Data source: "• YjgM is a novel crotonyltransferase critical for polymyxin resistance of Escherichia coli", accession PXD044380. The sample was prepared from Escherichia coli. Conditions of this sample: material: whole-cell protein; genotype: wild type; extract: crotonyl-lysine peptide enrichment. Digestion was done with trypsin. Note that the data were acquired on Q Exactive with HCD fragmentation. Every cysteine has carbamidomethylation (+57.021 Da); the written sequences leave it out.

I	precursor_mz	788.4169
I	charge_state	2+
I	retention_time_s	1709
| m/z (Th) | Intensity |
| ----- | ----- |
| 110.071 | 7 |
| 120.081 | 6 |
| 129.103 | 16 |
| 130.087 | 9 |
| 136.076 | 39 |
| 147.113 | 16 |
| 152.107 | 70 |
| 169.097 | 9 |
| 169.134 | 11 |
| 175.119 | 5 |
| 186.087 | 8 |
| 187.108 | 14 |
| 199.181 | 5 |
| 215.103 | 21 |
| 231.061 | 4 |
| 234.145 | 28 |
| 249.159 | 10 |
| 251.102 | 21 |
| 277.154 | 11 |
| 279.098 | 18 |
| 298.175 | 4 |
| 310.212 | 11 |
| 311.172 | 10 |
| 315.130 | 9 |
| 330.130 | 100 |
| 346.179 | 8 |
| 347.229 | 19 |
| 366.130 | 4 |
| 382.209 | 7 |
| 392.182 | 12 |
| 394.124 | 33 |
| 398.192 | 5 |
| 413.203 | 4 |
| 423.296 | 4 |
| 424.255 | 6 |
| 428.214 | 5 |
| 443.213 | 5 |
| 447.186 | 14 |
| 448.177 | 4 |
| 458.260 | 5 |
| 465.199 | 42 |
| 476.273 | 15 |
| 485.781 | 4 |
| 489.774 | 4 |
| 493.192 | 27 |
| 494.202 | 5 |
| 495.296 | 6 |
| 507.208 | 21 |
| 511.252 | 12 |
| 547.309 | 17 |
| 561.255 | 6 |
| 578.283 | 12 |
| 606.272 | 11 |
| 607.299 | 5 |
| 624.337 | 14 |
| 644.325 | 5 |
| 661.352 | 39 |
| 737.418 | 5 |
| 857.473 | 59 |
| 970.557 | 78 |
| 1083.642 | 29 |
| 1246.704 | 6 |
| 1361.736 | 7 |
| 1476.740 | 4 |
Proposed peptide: VDDYIIK[+68.0262]NAELSK
Probability: 99%
Molecular formula: C71H114N16O24 | Bond coverage: 11 of 12 | Protein match: Pole-localizer protein TmaR (tmaR, P0A8M8) | Neutral mass: 1574.819 Da
Labelled peaks:
129.103	y1-H2O+
130.087	y1-NH3+
136.076	imm Y
147.113	y1+
186.087	internal NA
187.108	a2+
215.103	b2+
231.061	internal DD
234.145	y2+
249.159	internal YI-CO
251.102	internal DY-CO
277.154	internal YI
279.098	internal DY
310.212	internal IK[+68.0262]
311.172	internal K[+68.0262]N
315.130	internal NAE
330.130	b3+
347.229	y3+
382.209	internal K[+68.0262]NA
392.182	internal DYI
394.124	internal DDY
423.296	internal IIK[+68.0262]
424.255	internal IK[+68.0262]N
428.214	internal NAEL
458.260	y4-H2O+
465.199	a4+
476.273	y4+
485.781	y8++
493.192	b4+
495.296	internal IK[+68.0262]NA
507.208	internal DDYI
511.252	internal K[+68.0262]NAE
547.309	y5+
578.283	a5+
606.272	b5+
644.325	y6-NH3+
661.352	y6+
857.473	y7+
970.557	y8+
1083.642	y9+
1246.704	y10+
1361.736	y11+